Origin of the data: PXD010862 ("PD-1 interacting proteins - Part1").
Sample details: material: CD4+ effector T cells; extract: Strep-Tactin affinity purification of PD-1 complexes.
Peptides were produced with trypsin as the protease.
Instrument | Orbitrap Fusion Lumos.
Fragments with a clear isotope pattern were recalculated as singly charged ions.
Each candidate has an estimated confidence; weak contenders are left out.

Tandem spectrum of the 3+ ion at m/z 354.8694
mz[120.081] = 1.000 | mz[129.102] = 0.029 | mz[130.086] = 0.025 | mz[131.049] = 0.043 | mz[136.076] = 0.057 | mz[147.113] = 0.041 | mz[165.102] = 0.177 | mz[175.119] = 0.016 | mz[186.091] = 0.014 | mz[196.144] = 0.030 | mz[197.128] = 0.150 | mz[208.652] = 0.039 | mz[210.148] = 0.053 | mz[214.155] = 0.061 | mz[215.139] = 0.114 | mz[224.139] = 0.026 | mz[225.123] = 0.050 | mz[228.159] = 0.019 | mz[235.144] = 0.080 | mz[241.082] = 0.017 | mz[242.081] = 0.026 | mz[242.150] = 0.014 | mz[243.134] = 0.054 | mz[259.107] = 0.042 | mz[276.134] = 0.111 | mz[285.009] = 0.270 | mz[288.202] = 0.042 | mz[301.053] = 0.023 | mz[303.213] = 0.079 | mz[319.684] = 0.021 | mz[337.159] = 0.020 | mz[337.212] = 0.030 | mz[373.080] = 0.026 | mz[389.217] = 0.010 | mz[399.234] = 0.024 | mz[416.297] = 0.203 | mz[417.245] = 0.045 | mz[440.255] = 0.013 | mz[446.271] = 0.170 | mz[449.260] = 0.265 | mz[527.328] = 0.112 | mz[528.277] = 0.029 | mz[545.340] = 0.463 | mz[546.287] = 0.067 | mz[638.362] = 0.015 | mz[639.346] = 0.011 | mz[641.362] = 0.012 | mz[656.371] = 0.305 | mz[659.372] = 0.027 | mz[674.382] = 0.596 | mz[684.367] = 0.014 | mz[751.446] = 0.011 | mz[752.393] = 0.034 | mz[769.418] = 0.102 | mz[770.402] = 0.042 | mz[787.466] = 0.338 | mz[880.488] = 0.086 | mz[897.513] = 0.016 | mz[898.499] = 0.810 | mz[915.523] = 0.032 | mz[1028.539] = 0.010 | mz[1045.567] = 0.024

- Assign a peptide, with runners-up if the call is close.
  FQLEELRK
Match confidence: near certain
Competing matches: none

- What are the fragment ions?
  - 147.11: y1
- 303.21: y2
- 416.30: y3
- 208.65: y3 2+
- 545.34: y4
- 674.38: y5
- 787.47: y6
- 915.52: y7
- 276.13: b2
- 389.22: b3
- 129.10: y1-H2O
- 130.09: y1-NH3
- 527.33: y4-H2O
- 656.37: y5-H2O
- 897.51: y7-H2O
- 898.50: y7-NH3
- 449.26: y7-H2O 2+
- 259.11: b2-NH3
- 214.16: int. QL-CO
- 215.14: int. LE-CO
- 225.12: int. LE-H2O
- 242.15: int. QL
- 243.13: int. LE
- 399.23: int. ELR
- 528.28: int. EELR
- 120.08: immonium F

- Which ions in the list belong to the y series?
  y1, y2, y3, y4, y5, y6 and y7.

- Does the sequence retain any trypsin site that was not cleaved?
  Yes, 1: after R7.

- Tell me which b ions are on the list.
  b2 and b3.